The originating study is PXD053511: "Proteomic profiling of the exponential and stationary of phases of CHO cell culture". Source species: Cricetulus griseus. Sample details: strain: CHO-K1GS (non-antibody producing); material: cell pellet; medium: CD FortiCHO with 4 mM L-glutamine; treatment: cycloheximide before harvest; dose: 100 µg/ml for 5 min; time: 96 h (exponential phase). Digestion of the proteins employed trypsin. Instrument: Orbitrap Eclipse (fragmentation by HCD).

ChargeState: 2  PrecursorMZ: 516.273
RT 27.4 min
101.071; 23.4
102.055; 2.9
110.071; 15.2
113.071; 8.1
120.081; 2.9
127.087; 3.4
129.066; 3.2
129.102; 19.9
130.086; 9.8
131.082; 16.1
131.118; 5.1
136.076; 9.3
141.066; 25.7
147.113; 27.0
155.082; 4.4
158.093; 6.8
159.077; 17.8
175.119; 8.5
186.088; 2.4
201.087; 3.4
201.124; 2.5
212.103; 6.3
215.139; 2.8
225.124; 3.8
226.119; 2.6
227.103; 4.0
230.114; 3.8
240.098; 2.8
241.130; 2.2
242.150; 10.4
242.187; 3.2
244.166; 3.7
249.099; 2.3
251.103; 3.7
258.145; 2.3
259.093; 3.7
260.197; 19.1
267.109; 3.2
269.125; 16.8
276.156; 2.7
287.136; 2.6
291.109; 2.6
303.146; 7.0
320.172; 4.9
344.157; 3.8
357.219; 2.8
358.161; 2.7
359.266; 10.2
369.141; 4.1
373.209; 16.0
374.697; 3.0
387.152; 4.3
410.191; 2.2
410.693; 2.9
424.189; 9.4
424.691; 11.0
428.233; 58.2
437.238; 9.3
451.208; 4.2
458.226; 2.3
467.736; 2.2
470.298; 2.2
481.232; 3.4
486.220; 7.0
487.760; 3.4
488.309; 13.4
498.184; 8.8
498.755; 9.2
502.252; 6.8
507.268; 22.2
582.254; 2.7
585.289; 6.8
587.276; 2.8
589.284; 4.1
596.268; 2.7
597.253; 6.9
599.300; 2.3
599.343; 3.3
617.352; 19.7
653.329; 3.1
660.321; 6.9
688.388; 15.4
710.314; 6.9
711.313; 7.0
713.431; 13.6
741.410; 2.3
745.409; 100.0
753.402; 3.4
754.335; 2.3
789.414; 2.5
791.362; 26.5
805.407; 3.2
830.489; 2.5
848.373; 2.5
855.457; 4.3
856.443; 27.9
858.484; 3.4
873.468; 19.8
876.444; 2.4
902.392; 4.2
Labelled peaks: y7 = 745.409 | y8-H2O^2 = 428.233 | y8-NH3 = 856.443 | y1 = 147.113 | b2-H2O = 141.066 | Imm-Q = 101.071 | p-H2O^2 = 507.268 | y1-H2O = 129.102 | y8 = 873.468 | y5 = 617.352 | y2 = 260.197 | b2 = 159.077 | b3-H2O = 269.125 | a2 = 131.082 | y7^2 = 373.209 | y6 = 688.388 | y4 = 488.309 | y3 = 359.266 | y1-NH3 = 130.086 | y8^2 = 437.238 | int(QG-CO) = 158.093 | int(TQ-H2O) = 212.103 | y8-H2O = 855.457 | int(GAEE) = 387.152 | int(TQ) = 230.114 | b4 = 344.157 | int(EE) = 259.093 | int(AE) = 201.087 | y9^2 = 487.760 | y5-H2O = 599.343 | int(GA) = 129.066 | y2-H2O = 242.187 | Imm-E = 102.055 | int(EEV) = 358.161 | b3 = 287.136 | int(QG) = 186.088 | b8-H2O = 754.335 | y4-H2O = 470.298
First choice: GTQGAEEVLK [very strong]
PTMs: none | Backbone bonds with an ion: 9 of 9 | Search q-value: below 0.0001 | Organism: Cricetulus griseus | Precursor neutral mass: 1030.531 Da | Residues the ladder does not order: none
Likely co-fragmented peptide: LQMASPEEK [z=2] - b2 = 242.150 | y2 = 276.156 | y4 = 502.252 | y5 = 589.284 | y6 = 660.321 | y7 = 791.362